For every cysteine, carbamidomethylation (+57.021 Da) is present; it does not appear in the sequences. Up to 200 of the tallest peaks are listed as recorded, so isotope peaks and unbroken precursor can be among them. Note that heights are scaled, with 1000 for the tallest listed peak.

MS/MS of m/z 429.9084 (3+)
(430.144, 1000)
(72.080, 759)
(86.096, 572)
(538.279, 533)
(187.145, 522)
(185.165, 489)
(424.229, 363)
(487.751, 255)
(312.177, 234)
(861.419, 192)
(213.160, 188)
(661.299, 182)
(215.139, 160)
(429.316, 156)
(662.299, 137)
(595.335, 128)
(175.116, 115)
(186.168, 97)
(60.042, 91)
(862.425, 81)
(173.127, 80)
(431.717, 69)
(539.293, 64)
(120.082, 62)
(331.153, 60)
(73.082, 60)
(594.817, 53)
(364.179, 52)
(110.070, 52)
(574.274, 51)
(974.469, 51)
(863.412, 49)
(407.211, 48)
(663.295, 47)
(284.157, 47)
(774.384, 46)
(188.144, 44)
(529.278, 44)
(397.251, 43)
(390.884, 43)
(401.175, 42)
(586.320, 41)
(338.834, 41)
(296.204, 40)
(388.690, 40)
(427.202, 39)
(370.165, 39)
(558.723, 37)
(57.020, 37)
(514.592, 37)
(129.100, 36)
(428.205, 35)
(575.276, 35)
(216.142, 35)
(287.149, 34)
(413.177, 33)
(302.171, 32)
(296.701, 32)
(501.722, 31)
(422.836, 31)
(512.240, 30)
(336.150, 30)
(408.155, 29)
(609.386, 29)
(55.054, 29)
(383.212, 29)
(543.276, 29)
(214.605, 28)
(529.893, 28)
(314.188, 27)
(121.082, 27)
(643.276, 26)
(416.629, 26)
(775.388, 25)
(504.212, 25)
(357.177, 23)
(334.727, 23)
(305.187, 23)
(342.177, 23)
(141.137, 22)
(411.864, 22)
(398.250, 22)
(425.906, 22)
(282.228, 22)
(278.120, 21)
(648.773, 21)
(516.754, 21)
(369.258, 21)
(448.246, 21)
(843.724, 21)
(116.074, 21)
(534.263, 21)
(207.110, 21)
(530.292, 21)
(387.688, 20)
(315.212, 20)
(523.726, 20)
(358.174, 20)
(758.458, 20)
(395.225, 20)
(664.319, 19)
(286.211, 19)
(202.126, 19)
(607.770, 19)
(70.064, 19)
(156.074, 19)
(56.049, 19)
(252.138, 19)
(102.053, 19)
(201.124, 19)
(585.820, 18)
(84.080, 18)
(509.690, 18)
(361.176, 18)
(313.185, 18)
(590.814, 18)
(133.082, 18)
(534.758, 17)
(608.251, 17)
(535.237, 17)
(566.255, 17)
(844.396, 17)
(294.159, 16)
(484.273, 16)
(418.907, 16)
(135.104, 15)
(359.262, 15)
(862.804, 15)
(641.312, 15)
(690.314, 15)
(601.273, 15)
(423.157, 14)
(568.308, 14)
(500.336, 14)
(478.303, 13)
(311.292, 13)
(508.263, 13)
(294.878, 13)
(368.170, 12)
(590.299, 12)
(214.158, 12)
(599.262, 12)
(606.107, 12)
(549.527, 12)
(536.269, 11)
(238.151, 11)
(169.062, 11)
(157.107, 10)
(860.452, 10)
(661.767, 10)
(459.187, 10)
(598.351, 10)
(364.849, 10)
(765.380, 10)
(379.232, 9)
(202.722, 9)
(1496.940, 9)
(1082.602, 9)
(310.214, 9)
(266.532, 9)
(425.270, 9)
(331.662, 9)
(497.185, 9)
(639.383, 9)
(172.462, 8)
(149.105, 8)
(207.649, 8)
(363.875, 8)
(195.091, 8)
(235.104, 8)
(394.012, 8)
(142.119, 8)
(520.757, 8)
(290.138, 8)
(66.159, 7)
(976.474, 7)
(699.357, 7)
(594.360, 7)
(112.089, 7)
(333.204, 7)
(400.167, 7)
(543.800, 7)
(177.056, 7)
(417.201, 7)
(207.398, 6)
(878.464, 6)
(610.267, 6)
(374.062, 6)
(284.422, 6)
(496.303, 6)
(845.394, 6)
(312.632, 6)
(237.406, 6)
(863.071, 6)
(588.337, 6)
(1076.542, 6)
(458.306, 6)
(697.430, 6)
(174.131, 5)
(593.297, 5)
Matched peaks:
imm(V): 72.080
imm(V) isotope: 73.082
imm(L/I): 86.096
imm(H): 110.070
imm(F): 120.082
y1-H2O: 157.107
internal LS-CO: 173.127
internal LS-CO isotope: 174.131
y1: 175.116
a2: 185.165
a2 isotope: 186.168
internal LS: 201.124
b2: 213.160
internal LT: 215.139
internal LT isotope: 216.142
internal TLS-H2O: 284.157
a3: 286.211
internal TLS: 302.171
y2: 312.177
y5++: 331.153
y6++: 387.688
p-NH3+++: 424.229
y3: 427.202
y8++: 487.751
b5-H2O: 496.303
y9-H2O++: 529.278
y9++: 538.279
y4: 574.274
y4 isotope: 575.276
y10-H2O++: 585.820
y10++: 594.817
b6-H2O: 609.386
y5: 661.299
y5 isotope: 662.299
y6: 774.384
y6 isotope: 775.388
y7-NH3: 844.396
y7-NH3 isotope: 845.394
y7: 861.419
y7 isotope: 862.425
Peptide call: VLTLSLSFDHR
Assignment confidence: confident
Modified residues: none | Chemical formula: C58H94N16O17 | Intensity explained: 52% | Bond coverage: 10 of 10 | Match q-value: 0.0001 | Organism: Haloferax mediterranei | Neutral mass: 1286.703 Da | Stretches of unproven order: none

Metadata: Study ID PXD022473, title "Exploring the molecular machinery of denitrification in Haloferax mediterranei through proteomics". Sample source (organism): Haloferax mediterranei ATCC 33500. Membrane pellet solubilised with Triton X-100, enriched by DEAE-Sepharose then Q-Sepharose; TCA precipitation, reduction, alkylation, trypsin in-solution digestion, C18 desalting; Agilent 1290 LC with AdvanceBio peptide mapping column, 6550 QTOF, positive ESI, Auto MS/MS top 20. Sample conditions: strain: R-4 (ATCC 33500); material: membrane fraction (detergent micelles); genotype: wild type; treatment: anaerobic with 50 mM nitrate (denitrifying); time: 6 days anaerobic incubation; medium: 20% salt water with 0.5% yeast extract; extract: Triton X-100 solubilised membrane proteins; method: reversed-phase peptide LC, positive ESI QTOF, Auto MS/MS. The digestion used trypsin. Tandem mass spectra were obtained by CID.